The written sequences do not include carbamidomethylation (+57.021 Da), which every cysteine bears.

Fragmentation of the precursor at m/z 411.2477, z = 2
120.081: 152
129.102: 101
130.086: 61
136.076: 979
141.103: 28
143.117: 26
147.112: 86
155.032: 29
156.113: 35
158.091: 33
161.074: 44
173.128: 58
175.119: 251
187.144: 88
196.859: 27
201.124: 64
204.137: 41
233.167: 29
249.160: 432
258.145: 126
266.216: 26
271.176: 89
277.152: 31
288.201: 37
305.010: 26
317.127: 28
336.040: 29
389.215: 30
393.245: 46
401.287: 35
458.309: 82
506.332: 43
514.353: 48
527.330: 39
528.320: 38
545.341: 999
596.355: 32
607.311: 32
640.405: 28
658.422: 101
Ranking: {"YISGLLR": "fairly high", "YISGILR": "very low"}
Leucine and isoleucine cannot be told apart here.
Modifications: none
Monoisotopic mass: 820.4807 Da
Error: +0.2 ppm
Explained intensity: 76%
Cleavages seen: 6 of 6
Measured neutral mass: 820.481 Da
Stretches of unproven order: none
Fragment annotation under the best match:
| m/z | ion |
|---|---|
| 545.34 | y5+ |
| 136.08 | imm(Y) |
| 249.16 | a2+ |
| 175.12 | y1+ |
| 258.15 | internal ISG |
| 658.42 | y6+ |
| 271.18 | y2-NH3+ |
| 458.31 | y4+ |
| 201.12 | internal IS |
| 173.13 | internal IS-CO |
| 527.33 | y5-H2O+ |
| 528.32 | y5-NH3+ |
| 288.20 | y2+ |
| 401.29 | y3+ |
| 158.09 | y1-NH3+ |
| 277.15 | b2+ |
| 640.41 | y6-H2O+ |

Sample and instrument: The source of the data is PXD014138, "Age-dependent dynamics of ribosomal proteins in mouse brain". Organism: Mus musculus. Ribosome-enriched fractions briefly run into 1D SDS gel, reduced (DTT), alkylated (iodoacetamide), in-gel trypsin digested; nano-LC on 500 mm x 75 µm C18 column (Ultimate 3000) with Orbitrap Fusion, DDA and DIA acquisition. Conditions of this sample: strain: CD-1 IGS. Enzyme: trypsin. MS/MS acquired on Orbitrap Fusion.